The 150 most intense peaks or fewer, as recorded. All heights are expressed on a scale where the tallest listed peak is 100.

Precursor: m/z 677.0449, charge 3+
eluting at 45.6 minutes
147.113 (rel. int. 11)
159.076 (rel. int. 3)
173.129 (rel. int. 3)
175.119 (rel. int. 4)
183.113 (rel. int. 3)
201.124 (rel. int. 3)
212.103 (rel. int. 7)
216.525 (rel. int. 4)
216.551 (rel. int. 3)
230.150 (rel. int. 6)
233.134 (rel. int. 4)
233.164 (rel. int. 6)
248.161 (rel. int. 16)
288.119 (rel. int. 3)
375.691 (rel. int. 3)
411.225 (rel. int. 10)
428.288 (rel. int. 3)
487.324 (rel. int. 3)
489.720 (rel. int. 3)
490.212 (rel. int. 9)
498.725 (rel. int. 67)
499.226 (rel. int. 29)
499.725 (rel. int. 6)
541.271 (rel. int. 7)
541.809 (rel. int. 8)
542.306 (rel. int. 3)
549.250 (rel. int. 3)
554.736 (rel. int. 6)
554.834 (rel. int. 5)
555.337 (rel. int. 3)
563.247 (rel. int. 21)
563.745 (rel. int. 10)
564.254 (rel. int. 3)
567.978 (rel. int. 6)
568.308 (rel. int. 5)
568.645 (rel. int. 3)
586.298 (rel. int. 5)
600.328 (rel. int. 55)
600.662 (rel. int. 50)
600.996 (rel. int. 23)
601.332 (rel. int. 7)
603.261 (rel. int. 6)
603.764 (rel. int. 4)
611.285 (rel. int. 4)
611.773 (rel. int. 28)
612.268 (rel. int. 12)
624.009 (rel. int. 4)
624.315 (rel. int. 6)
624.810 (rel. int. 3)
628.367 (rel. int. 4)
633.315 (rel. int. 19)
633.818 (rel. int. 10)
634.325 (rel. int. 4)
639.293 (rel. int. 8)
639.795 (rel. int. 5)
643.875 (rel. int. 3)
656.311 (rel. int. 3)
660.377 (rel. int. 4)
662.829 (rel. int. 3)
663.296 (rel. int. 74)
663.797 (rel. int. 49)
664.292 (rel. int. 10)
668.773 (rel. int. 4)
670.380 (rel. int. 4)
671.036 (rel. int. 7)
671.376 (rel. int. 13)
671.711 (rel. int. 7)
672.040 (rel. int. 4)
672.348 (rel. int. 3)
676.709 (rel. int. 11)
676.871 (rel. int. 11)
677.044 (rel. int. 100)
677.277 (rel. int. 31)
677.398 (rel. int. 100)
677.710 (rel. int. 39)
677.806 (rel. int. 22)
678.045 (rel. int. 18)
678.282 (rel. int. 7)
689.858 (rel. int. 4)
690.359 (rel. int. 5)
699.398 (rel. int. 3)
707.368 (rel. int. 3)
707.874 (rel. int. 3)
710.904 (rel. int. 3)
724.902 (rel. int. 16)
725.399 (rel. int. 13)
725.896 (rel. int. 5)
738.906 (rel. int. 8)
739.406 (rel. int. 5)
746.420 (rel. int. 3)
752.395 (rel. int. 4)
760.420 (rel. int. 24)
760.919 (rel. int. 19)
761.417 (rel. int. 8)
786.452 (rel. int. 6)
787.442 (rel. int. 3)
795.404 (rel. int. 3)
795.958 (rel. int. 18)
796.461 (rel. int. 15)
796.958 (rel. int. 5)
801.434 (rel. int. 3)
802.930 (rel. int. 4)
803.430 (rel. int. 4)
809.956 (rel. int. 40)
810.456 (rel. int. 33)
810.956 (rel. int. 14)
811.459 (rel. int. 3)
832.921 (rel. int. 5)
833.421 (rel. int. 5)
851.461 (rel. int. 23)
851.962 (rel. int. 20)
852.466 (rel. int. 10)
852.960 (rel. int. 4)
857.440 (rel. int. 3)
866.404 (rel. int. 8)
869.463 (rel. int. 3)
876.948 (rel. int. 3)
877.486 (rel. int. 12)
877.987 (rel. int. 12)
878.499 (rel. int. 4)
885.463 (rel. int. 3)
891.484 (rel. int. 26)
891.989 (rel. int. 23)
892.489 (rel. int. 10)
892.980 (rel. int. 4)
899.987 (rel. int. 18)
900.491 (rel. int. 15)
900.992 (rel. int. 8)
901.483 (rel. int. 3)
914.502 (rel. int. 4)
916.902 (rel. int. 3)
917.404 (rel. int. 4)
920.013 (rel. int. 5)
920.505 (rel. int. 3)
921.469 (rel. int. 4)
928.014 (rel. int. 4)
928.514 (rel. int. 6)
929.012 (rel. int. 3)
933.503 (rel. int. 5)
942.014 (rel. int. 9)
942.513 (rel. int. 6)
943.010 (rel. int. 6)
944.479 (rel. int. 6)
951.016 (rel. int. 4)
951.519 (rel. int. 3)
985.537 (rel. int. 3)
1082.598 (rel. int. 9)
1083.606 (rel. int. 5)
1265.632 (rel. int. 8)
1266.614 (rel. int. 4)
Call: RNELVIRVQPNEAVYTK
How sure: 0.90
PTMs: none
Chemical formula: C89H149N27O27
Monoisotopic mass: 2028.1116 Da
Mass error: +0.6 ppm
Backbone bonds with an ion: 7 of 16
From protein: Glucose-6-phosphate 1-dehydrogenase X (G6pdx, Q00612)
Position in protein: 387-403
Organism: Mus musculus
Precursor neutral mass: 2028.113 Da
Interpreted peaks:
y1 147.113
y2-H2O 230.150
y2 248.161
y3 411.225
b9++ 554.834
b9++ isotope 555.337
b11++ 660.377
precursor-H2O+++ 671.036
precursor-NH3+++ 671.376
precursor-NH3+++ isotope 671.711
precursor-NH3+++ 2nd isotope 672.040
precursor+++ 677.044
b12++ 724.902
b12++ isotope 725.399
b12++ 2nd isotope 725.896
b13++ 760.420
b13++ isotope 760.919
b13++ 2nd isotope 761.417
b14++ 809.956
b14++ isotope 810.456
b14++ 2nd isotope 810.956
b14++ 3rd isotope 811.459
b15++ 891.484
b15++ isotope 891.989
b15++ 2nd isotope 892.489
y8 921.469
y16-H2O++ 928.014
y16-H2O++ isotope 928.514
y16-H2O++ 2nd isotope 929.012
b16-NH3++ 933.503
b16++ 942.014
b16++ isotope 942.513
b16++ 2nd isotope 943.010

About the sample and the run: This sample is of Mus musculus origin. Protein cleavage by trypsin. Mass spectrometer Q Exactive HF-X, fragmentation HCD.